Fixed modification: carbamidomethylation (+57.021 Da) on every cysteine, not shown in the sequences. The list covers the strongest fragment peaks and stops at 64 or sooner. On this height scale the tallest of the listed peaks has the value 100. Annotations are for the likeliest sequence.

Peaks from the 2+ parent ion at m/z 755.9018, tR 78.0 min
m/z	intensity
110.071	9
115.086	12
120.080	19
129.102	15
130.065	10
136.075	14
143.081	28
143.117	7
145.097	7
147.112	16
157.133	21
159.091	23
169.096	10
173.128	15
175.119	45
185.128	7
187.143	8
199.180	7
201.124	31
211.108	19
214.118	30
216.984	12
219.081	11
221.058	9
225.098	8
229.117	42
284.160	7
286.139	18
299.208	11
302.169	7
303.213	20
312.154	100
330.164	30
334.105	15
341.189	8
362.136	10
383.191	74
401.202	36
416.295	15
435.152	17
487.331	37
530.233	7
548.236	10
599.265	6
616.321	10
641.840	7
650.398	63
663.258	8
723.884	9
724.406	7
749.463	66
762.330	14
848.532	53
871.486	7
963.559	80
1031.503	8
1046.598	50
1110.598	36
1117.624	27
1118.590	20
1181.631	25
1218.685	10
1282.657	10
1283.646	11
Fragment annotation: y1 175.12, y2 303.21, y3 416.30, y4 487.33, y5 650.40, y6 749.46, y7 848.53, y8 963.56, y9 1110.60, y10 1181.63, y11++ 641.84, b2 229.12, b3 330.16, b4 401.20, b5 548.24, b6 663.26, b7 762.33, y9-CH4SO 1046.60, y10-CH4SO 1117.62, y11-CH4SO 1218.69, b2-H2O 211.11, b3-H2O 312.15, b4-H2O 383.19, b6-CH4SO 599.27, b10-CH4SO 1031.50, a2 201.12, a3 302.17, int(AL-CO) 157.13, int(AL) 185.13, int(AM[+15.9949]) 219.08, int(AM[+15.9949]D) 334.11, int(M[+15.9949]DV) 362.14, int(TAM[+15.9949]D) 435.15, imm. Y 136.08
Proposed peptide: [+27.9949]-TVTAM[+15.9949]DVVYALKR
Estimated confidence: probable
PTMs: formylation on the N-terminus and oxidation on M5; Theoretical neutral mass: 1509.7861 Da; Explained intensity: 73%; Organism: Homo sapiens; Measured neutral mass: 1509.789 Da; Residues whose order the peaks leave open: T1-V2

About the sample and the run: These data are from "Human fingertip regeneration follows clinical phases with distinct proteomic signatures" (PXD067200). The sample originates from Homo sapiens. Experimental condition: material: wound fluid; clinical group: fingertip amputation wound; treatment: silicone finger cap. The sample was digested using trypsin. Measured on Q Exactive HF.